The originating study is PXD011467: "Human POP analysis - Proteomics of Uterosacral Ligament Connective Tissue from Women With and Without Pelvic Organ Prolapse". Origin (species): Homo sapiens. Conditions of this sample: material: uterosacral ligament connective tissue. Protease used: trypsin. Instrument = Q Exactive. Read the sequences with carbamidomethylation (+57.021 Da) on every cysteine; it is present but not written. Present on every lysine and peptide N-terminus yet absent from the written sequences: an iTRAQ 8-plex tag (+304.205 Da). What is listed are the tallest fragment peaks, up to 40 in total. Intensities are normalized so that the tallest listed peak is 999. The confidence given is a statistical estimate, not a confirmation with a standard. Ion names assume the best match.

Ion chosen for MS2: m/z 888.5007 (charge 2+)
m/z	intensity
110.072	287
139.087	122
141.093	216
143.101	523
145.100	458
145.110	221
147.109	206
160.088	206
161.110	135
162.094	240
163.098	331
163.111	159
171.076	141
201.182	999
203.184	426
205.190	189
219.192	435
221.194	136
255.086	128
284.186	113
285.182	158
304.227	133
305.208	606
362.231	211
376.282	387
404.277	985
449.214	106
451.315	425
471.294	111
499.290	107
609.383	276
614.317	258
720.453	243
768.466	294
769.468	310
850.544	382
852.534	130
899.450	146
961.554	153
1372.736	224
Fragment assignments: {"110.072": "imm(H)", "376.282": "a1+", "404.277": "b1+", "449.214": "int. PVHD", "451.315": "y1+", "609.383": "y3+", "1372.736": "y10+"}
Interpretation: VPVHDVTDASK
Posterior probability: 0.90
Chemical formula: C64[13C]14H130N20[15N]2O24; Error: -9.6 ppm; Bonds covered: 3 of 10; Protein: Filamin-A (FLNA, P21333); Location: 1440-1450; Residues whose order the peaks leave open: P2-D8, A9-S10